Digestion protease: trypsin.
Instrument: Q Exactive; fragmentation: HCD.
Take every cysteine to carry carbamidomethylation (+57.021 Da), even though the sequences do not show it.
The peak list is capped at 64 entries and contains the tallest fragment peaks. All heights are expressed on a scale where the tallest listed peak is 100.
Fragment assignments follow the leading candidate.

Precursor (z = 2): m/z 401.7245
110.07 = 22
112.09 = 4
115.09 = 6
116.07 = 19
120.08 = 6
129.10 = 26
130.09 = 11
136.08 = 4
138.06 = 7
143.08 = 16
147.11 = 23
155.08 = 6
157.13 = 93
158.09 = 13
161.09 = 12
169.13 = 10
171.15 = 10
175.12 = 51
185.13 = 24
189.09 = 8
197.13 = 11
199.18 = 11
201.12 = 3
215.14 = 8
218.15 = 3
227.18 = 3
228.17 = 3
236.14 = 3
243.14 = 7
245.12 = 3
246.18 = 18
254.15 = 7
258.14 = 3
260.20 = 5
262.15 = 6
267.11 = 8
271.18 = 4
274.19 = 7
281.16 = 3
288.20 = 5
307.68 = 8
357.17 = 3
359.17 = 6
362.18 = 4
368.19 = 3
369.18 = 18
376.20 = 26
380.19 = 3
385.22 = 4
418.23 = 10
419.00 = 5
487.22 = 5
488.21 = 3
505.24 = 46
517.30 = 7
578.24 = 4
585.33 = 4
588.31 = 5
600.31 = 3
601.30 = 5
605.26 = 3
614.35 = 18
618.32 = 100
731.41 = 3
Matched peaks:
175.12	y1 +R
262.15	y2 +S
376.20	y3 +N
505.24	y4 +E
618.32	y5 +I
731.41	y6 +I
185.13	b2 +AI
158.09	y1-NH3
245.12	y2-NH3
359.17	y3-NH3
487.22	y4-H2O
488.21	y4-NH3
600.31	y5-H2O
601.30	y5-NH3
157.13	a2
199.18	int(II-CO)
215.14	int(IE-CO)
227.18	int(II)
243.14	int(IE)
357.17	int(IEN)
112.09	imm(R-NH3)
Possible identities:
  AIIENSR: firm, 99%
Molecular formula: C33H59N11O12 | Monoisotopic mass: 801.4345 Da | Explained intensity: 54% | Bond coverage: 6 of 6 | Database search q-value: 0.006 | Neutral mass: 801.434 Da | Order not shown by the fragments: none